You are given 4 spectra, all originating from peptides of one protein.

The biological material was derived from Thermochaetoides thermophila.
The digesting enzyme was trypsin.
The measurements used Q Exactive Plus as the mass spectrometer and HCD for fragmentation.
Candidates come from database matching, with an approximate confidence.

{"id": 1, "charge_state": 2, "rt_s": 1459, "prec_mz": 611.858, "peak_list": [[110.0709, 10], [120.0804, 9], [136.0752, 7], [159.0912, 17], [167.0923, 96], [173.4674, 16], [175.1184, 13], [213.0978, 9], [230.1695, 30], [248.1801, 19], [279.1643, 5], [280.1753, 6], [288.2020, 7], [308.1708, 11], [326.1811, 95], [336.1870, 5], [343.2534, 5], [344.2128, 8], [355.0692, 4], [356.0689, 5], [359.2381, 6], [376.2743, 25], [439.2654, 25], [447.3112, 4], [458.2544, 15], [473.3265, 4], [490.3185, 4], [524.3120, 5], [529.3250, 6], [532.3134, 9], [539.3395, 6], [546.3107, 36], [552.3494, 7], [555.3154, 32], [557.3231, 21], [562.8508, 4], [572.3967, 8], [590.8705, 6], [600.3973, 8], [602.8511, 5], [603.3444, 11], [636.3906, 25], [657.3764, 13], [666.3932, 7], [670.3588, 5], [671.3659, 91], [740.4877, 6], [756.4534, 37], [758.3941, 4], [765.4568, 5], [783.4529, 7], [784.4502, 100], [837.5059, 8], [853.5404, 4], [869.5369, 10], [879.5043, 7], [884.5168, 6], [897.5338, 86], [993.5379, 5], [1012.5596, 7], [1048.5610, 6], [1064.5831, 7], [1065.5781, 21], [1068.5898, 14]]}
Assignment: [+229.1629]-NNVNILH[+57.0215]I [90%]
Peak identities: imm(H) at 110.0709, intact tag at 230.1695, y(2)-18 at 308.1708, y(2) at 326.1811, b(1) at 344.2128, y(3) at 439.2654, b(2) at 458.2544, a(3) at 529.3250, b(7)^2 at 546.3107, y(4) at 552.3494, b(3) at 557.3231, precursor-18^2 at 602.8511, precursor-17^2 at 603.3444, y(5) at 666.3932, b(4) at 671.3659, a(5) at 756.4534, y(6) at 765.4568, b(5) at 784.4502, a(6) at 869.5369, y(7) at 879.5043, b(6) at 897.5338

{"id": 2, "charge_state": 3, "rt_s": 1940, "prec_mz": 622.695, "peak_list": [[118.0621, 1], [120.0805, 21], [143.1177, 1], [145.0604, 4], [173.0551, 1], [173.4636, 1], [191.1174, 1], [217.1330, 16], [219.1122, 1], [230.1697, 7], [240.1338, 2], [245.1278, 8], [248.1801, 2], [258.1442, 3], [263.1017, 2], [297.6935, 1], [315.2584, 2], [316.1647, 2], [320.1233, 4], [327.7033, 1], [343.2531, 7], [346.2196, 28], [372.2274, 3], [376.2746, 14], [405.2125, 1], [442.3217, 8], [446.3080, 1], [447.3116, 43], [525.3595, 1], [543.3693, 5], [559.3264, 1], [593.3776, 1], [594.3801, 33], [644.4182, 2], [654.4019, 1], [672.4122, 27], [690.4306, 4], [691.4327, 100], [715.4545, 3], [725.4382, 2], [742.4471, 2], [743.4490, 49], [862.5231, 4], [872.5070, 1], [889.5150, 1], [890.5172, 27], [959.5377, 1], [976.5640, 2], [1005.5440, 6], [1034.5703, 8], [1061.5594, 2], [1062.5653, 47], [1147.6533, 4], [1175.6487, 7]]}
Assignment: [+229.1629]-IVTEAFN[+0.9840]GIPFAK[+229.1629] [95%]
Peak identities: imm(F) at 120.0805, internal N[+0.9840]G-28 at 145.0604, internal N[+0.9840]G at 173.0551, internal AF-28 at 191.1174, internal PF-28 at 217.1330, internal AF at 219.1122, intact tag at 230.1697, internal PF at 245.1278, internal FN[+0.9840] at 263.1017, y(3)^2 at 297.6935, a(1) at 315.2584, internal PFA at 316.1647, internal FN[+0.9840]G at 320.1233, b(1) at 343.2531, y(4)^2 at 346.2196, y(1) at 376.2746, b(2) at 442.3217, y(2) at 447.3116, b(3)-18 at 525.3595, b(3) at 543.3693, y(3) at 594.3801, a(4) at 644.4182, b(4)-18 at 654.4019, b(4) at 672.4122, y(4) at 691.4327, a(5) at 715.4545, b(5)-18 at 725.4382, b(5) at 743.4490, a(6) at 862.5231, b(6)-18 at 872.5070, b(6) at 890.5172, y(7)-17 at 959.5377, y(7) at 976.5640, b(7) at 1005.5440, a(8) at 1034.5703, b(8) at 1062.5653, a(9) at 1147.6533, b(9) at 1175.6487

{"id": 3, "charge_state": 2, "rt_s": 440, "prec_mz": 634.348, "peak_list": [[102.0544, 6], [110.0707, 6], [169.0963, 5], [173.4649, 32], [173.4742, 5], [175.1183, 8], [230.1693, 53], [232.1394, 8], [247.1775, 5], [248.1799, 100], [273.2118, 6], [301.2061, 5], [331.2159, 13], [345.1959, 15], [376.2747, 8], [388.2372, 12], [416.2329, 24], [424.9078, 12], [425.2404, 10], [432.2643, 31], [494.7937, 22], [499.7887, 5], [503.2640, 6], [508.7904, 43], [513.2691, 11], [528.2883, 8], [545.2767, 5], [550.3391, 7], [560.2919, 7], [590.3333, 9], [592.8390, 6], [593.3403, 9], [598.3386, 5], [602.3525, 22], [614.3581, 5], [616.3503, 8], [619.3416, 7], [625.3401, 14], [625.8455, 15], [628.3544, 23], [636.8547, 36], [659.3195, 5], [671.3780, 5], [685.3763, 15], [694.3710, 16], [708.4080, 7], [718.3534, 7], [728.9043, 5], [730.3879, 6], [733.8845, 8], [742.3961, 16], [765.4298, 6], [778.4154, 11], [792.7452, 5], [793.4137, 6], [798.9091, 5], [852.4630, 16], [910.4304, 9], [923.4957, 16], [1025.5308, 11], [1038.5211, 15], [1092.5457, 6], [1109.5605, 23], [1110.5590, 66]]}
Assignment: [+229.1629]-DASGGTSSK[+229.1629] [99%]
Peak identities: intact tag at 230.1693, b(1) at 345.1959, y(1) at 376.2747, a(2) at 388.2372, b(2) at 416.2329, b(3) at 503.2640, y(3) at 550.3391, b(4) at 560.2919, precursor-18^2 at 625.3401, precursor-18^2+i at 625.8455, y(5) at 708.4080, b(6) at 718.3534, y(6) at 765.4298, y(7) at 852.4630, y(8) at 923.4957

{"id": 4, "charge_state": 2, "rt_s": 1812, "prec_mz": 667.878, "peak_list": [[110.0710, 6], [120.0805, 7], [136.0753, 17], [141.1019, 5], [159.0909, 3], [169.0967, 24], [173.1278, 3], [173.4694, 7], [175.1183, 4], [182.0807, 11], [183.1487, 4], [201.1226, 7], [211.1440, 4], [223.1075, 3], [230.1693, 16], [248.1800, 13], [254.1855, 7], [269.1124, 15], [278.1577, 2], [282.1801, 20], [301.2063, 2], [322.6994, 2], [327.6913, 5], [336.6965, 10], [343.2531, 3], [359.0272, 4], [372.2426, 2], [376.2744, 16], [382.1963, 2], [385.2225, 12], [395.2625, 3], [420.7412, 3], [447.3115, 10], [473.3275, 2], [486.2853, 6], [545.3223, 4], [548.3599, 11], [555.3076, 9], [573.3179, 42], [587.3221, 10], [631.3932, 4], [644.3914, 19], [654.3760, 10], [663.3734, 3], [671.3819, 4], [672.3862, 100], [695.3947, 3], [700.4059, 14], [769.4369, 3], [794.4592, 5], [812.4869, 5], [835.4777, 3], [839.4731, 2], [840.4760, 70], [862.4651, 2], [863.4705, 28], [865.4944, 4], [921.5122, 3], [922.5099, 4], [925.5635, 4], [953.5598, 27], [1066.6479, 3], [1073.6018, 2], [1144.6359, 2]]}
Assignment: [+229.1629]-AANSVPAILSY [99%]
Peak identities: imm(Y) at 136.0753, internal PA-28 at 141.1019, internal PA at 169.0967, internal LS-28 at 173.1278, y(1) at 182.0807, internal LS at 201.1226, intact tag at 230.1693, y(2) at 269.1124, internal PAI at 282.1801, b(1) at 301.2063, b(2) at 372.2426, y(3) at 382.1963, internal PAIL at 395.2625, b(3) at 486.2853, a(4) at 545.3223, b(4)-18 at 555.3076, b(4) at 573.3179, a(5) at 644.3914, b(5)-18 at 654.3760, y(6) at 663.3734, b(5) at 672.3862, b(6) at 769.4369, b(7) at 840.4760, a(8) at 925.5635, b(8) at 953.5598, b(9) at 1066.6479

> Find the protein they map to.
Carboxylic ester hydrolase (CTHT_0020750, G0S3E7, Chaetomium thermophilum).

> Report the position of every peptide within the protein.
IVTEAFNGIPFAK (49-61), AANSVPAILSY (319-329), DASGGTSSK (519-527), NNVNILHI (569-576).

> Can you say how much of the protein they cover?
41 of 576 residues covered (7%).